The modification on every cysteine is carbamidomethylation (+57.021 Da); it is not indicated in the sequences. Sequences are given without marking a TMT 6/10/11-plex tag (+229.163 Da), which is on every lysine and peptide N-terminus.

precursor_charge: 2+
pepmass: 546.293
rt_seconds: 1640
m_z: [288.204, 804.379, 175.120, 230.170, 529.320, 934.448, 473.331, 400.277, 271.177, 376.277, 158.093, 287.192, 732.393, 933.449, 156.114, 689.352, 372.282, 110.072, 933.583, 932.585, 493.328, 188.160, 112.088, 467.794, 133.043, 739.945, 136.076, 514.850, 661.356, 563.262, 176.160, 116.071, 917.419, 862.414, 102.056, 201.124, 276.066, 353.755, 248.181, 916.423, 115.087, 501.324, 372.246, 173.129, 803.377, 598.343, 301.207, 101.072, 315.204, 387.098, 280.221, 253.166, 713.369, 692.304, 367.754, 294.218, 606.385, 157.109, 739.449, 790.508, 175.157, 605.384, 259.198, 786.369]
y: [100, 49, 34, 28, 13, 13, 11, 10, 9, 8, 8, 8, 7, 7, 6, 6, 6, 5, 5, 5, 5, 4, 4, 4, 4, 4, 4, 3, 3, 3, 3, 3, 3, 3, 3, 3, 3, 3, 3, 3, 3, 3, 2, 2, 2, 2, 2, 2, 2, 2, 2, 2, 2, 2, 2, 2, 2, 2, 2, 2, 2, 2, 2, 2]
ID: GIECDIR, probability 90%
Modified residues: only the fixed ones
Calculated mass: 1090.5644 Da
Intensity explained: 66%
Bonds covered: 6 of 6
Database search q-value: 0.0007
Protein: Proliferation marker protein Ki-67 (MKI67, P46013)
Organism: Homo sapiens
Residues whose order the peaks leave open: none
Peak annotations: 102.056 E immonium | 112.088 R-NH3 immonium | 133.043 C(cam) immonium | 157.109 y1-H2O | 158.093 y1-NH3 | 175.120 y1 | 230.170 intact tag | 259.198 a1 | 271.177 y2-NH3 | 276.066 internal-CD | 287.192 b1 | 288.204 y2 | 372.282 a2 | 400.277 b2 | 501.324 a3 | 529.320 b3 | 563.262 y4 | 661.356 a4 | 689.352 b4 | 692.304 y5 | 786.369 b5-H2O | 804.379 b5

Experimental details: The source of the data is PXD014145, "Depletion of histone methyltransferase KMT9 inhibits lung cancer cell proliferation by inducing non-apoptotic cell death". The material is from Homo sapiens. Proteins were proteolysed with trypsin. The peptide ions were fragmented by HCD; the mass spectrometer was Q Exactive.